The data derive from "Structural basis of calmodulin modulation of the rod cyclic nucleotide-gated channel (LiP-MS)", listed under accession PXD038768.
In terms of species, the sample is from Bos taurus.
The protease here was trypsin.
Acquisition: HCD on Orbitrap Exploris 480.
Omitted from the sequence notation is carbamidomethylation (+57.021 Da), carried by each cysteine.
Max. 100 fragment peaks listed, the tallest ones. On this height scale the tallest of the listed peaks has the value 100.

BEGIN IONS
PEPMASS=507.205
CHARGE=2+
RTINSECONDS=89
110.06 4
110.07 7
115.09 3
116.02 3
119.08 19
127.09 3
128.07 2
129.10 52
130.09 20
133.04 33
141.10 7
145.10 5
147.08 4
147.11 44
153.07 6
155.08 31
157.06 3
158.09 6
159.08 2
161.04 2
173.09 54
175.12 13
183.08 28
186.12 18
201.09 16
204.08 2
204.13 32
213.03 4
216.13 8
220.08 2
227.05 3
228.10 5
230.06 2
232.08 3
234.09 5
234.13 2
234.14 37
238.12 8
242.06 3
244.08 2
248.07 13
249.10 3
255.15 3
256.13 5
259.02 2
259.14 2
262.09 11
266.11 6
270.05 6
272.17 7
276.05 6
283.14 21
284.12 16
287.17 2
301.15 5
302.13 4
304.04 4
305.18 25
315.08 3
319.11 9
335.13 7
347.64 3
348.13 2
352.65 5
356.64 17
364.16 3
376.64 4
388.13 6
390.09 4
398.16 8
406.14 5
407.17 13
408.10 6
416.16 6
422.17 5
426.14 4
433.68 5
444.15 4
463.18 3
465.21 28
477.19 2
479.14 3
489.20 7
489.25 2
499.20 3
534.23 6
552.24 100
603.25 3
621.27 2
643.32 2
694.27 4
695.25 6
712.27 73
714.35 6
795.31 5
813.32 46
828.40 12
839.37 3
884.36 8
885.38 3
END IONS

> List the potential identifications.
EATCSCASK
Confidence: 99%

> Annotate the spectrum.
147.11 -> y1, 234.14 -> y2, 305.18 -> y3, 465.21 -> y4, 552.24 -> y5, 712.27 -> y6, 356.64 -> y6^2, 813.32 -> y7, 407.17 -> y7^2, 884.36 -> y8, 201.09 -> b2, 302.13 -> b3, 129.10 -> y1-H2O, 130.09 -> y1-NH3, 216.13 -> y2-H2O, 287.17 -> y3-H2O, 534.23 -> y5-H2O, 694.27 -> y6-H2O, 695.25 -> y6-NH3, 347.64 -> y6-H2O^2, 348.13 -> y6-NH3^2, 795.31 -> y7-H2O, 398.16 -> y7-H2O^2, 433.68 -> y8-H2O^2, 183.08 -> b2-H2O, 284.12 -> b3-H2O, 444.15 -> b4-H2O, 173.09 -> a2, 159.08 -> int AS, 204.08 -> int CA-CO, 220.08 -> int CS-CO, 230.06 -> int CS-H2O, 232.08 -> int CA, 234.09 -> int TC-CO, 244.08 -> int TC-H2O, 248.07 -> int CS, 262.09 -> int TC, 319.11 -> int SCA, 390.09 -> int CSC-H2O, 406.14 -> int SCAS, 408.10 -> int CSC, 479.14 -> int CSCA, 133.04 -> C(cam) immonium

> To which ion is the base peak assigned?
Peak at m/z 552.24, assigned y5: the last 5 residues (SCASK), charge 1+.

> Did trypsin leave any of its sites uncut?
The peptide contains none.